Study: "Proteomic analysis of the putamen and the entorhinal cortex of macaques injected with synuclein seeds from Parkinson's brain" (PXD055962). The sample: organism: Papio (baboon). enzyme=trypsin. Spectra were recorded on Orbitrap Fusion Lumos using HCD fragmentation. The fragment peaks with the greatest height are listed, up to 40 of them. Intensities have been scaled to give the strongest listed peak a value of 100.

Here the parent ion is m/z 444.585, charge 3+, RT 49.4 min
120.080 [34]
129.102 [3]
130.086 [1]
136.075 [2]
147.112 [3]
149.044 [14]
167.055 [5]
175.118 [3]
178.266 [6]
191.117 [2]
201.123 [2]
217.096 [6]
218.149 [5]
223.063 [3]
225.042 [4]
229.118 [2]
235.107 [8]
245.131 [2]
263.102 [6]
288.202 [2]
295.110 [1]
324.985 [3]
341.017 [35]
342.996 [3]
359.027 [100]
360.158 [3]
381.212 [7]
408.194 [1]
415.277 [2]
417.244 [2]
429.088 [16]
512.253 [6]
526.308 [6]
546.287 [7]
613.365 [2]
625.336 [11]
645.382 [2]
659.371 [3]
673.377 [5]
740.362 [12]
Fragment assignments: 175.118: y1 | 288.202: y2 | 417.244: y3 | 546.287: y4 | 659.371: y5 | 526.308: b5 | 673.377: b6 | 191.117: b4-NH3^2 | 645.382: a6 | 120.080: imm F
Proposed sequence: RLAGQFLEELR - almost certain, 99%
Mods: none
Share of listed intensity explained: 20%
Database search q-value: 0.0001
From protein: Myelin-oligodendrocyte glycoprotein (MOG, A0A2I3NFI8)
Order not fixed by the main ion series: R1-Q5